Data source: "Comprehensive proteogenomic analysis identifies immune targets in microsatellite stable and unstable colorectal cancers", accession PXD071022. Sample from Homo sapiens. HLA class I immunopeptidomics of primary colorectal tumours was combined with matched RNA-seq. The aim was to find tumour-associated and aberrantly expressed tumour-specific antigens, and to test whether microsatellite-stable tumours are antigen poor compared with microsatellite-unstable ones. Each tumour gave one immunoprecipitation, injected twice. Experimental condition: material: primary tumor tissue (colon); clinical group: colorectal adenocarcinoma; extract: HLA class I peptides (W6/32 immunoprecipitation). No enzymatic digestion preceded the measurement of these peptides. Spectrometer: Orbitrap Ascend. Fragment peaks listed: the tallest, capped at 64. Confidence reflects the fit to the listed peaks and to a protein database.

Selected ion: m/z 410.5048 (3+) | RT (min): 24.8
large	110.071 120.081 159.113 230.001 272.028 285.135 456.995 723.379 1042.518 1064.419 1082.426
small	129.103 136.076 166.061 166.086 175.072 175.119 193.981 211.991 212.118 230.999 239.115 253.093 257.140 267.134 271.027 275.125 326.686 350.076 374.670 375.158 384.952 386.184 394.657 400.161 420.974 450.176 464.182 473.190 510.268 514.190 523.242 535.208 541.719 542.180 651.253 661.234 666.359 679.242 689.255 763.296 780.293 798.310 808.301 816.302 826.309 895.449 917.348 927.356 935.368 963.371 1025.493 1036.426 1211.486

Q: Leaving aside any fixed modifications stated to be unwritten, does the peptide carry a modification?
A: No, nothing to report.

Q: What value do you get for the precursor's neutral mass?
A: 1228.493 Da, i.e. (m/z − 1.00728) × 3.

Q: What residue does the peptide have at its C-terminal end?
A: Phenylalanine [F].

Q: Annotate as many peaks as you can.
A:
110.071	immonium H
120.081	immonium F
166.086	y1
175.072	int SS
239.115	int HT
253.093	int HD
257.140	a2
267.134	y2
275.125	int HH
285.135	b2
386.184	y3-H2O
400.161	b3
464.182	y8-H2O 2+
473.190	y8 2+
523.242	y4-H2O
541.719	y9 2+
689.255	b6
808.301	b7-H2O
826.309	b7
927.356	y8-H2O
963.371	b8
1036.426	a9
1064.419	b9
1082.426	y9

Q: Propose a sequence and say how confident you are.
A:
- FHDSSDHHTF [99%]

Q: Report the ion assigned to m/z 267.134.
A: m/z 267.134 represents y2, namely the last 2 residues (TF), charge 1+.

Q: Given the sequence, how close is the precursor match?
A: The deviation from the calculated m/z of 410.5039 is +2.3 ppm.

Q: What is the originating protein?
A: Reticulocalbin-1 (RCN1, Q15293), residues 155 to 164.

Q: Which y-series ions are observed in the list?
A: y1, y2, y8 and y9.